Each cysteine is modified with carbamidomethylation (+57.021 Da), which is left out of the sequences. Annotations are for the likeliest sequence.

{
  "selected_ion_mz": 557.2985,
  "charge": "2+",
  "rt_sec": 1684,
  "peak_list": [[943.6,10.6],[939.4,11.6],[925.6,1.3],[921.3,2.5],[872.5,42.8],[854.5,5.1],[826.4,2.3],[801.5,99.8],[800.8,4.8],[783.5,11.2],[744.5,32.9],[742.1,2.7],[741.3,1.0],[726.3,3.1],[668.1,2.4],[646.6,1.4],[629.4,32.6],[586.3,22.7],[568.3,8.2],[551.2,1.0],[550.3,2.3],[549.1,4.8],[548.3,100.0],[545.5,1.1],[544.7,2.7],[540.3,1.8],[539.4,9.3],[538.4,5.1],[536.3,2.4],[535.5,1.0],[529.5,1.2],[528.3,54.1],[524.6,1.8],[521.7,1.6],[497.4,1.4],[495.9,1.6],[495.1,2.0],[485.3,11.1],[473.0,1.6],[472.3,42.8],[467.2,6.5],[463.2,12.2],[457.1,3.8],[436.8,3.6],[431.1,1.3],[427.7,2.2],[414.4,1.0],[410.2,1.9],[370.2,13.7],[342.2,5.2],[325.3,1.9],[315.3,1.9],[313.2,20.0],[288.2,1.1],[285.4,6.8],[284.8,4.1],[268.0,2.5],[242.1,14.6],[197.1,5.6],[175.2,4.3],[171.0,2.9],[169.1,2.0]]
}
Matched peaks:
- 175.2: y1
- 528.3: y4
- 629.4: y5
- 744.5: y6
- 801.5: y7
- 872.5: y8
- 436.8: y8++
- 943.6: y9
- 472.3: y9++
- 171.0: b2
- 242.1: b3
- 313.2: b4
- 370.2: b5
- 485.3: b6
- 586.3: b7
- 826.4: b9
- 939.4: b10
- 726.3: y6-H2O
- 783.5: y7-H2O
- 854.5: y8-H2O
- 463.2: y9-H2O++
- 467.2: b6-H2O
- 568.3: b7-H2O
- 342.2: a5
- 548.3: parent-H2O++
- 529.5: y4 isotope
Suggested sequence: GLAAGDTPE[+14.0157]IR
Confidence: 90%
Precursor error: -0.1 ppm; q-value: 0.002; Precursor neutral mass: 1112.582 Da; Stretches of unproven order: G1-L2, P8-E9

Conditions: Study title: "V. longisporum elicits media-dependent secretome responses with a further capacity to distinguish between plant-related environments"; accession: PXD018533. The sample derives from Verticillium longisporum. enzyme=trypsin. Recorded with CID fragmentation (instrument: LTQ Orbitrap Velos). Fragment tolerance: 0.5 m/z.